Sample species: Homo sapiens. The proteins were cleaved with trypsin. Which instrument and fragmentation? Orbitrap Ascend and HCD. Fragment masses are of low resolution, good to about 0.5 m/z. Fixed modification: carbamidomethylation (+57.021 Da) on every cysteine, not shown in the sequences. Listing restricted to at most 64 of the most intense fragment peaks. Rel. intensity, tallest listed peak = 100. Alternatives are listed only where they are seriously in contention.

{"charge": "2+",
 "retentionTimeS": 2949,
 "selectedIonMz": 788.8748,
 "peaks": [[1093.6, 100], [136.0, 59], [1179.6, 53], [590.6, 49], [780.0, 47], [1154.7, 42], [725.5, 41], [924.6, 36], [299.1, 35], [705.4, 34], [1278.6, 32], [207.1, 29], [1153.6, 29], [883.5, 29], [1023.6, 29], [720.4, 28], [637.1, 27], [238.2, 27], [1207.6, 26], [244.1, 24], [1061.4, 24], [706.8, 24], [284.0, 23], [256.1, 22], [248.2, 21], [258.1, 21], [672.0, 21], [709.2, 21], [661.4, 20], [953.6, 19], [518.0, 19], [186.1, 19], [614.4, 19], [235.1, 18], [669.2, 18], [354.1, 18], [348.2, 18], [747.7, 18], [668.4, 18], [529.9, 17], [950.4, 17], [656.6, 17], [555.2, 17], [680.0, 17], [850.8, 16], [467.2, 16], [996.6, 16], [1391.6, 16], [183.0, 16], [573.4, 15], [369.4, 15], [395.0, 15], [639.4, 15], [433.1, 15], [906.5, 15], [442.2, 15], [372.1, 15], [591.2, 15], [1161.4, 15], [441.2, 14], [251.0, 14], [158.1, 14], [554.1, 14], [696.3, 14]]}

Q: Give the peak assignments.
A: {"imm. Y": 136.0, "a2+": 158.1, "b2+": 186.1, "b3+": 299.1, "y2+": 348.2, "y6++": 442.2, "y11++": 696.3, "y5+": 720.4, "p-H2O++": 780.0, "y6+": 883.5, "y7+": 996.6, "y8+": 1093.6, "y9+": 1207.6, "y10+": 1278.6, "y11+": 1391.6}

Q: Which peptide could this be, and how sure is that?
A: NALANPLYCPDYR[+10.0083] (0.99)

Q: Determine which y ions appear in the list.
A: y2, y5, y6, y7, y8, y9, y10 and y11.

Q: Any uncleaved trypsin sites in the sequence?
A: None were missed.